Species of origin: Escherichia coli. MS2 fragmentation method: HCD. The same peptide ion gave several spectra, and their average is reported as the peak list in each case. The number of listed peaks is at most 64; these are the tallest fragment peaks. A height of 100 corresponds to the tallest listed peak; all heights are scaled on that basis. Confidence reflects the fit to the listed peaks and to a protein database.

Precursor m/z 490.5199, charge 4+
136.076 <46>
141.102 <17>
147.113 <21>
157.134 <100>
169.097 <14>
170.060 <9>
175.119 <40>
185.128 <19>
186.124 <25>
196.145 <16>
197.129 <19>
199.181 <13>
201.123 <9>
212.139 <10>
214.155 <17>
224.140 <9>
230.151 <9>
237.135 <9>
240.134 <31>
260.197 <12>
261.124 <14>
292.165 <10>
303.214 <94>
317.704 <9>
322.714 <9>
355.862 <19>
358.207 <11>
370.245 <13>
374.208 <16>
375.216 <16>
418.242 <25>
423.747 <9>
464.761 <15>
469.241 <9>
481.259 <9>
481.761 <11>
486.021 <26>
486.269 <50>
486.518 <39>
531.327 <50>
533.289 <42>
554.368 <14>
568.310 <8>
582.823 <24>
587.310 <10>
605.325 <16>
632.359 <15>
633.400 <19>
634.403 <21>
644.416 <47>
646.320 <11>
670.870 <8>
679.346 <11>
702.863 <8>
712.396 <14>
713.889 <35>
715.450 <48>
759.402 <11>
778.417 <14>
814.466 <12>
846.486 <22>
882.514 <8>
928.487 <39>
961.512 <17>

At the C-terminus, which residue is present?
Arginine, symbol R.

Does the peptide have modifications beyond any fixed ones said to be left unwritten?
Yes. Reportable: carboxymethylation on K4.

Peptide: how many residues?
A total of 17 residues.

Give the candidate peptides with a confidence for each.
  AIAK[Carboxymethyl]LLNDTDMAIIDKR (99%)

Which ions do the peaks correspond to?
- a2, 157.134
- y1, 175.119
- b2, 185.128
- y2, 303.214
- y5++, 322.714
- y3, 418.242
- y7++, 423.747
- y8++, 481.259
- p-H2O++++, 486.021
- p-NH3++++, 486.269
- p-NH3++++ iso1, 486.518
- y4, 531.327
- y5, 644.416
- y11++, 646.320
- y12++, 702.863
- y6, 715.450
- y13++, 759.402
- y7, 846.486
- y8, 961.512

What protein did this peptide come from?
Ribose-phosphate pyrophosphokinase (prs, P0A717), residues 179 to 195.